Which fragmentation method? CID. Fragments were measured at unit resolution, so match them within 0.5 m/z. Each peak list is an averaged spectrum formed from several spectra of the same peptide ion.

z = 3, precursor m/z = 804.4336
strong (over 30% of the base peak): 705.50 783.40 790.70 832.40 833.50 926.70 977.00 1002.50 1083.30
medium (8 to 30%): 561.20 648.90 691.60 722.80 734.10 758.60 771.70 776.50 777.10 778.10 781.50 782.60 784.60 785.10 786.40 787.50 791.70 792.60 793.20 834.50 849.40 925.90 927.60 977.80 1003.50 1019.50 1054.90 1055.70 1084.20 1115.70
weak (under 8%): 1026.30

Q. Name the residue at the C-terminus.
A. Arginine, i.e. R.

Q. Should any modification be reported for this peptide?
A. Yes, specifically oxidation on M1.

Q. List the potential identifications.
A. M(ox)VGGVTPGKGGTTHLGLPVFNTVR, 0.99

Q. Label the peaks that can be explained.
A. 832.40 y7+, 1002.50 y9+, 1115.70 y10+, 785.10 y15++, 849.40 y16++, 925.90 y18++, 977.00 y19++, 1026.30 y20++, 1054.90 y21++, 1083.30 y22++, 561.20 b6+, 648.90 b14++, 705.50 b15++, 734.10 b16++, 790.70 b17++, 1019.50 b21++, 781.50 b17-H2O++, 833.50 y7+ iso1, 1003.50 y9+ iso1

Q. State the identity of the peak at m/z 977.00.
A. The signal at m/z 977.00 is annotated y19++: the last 19 residues (TPGKGGTTHLGLPVFNTVR), charge 2+.

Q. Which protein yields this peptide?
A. Succinate--CoA ligase [ADP-forming] subunit alpha (sucD, P0AGE9), residues 35 to 58.

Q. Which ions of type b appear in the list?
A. b6, b14, b15, b16, b17 and b21.

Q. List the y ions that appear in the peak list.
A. y7, y9, y10, y15, y16, y18, y19, y20, y21 and y22.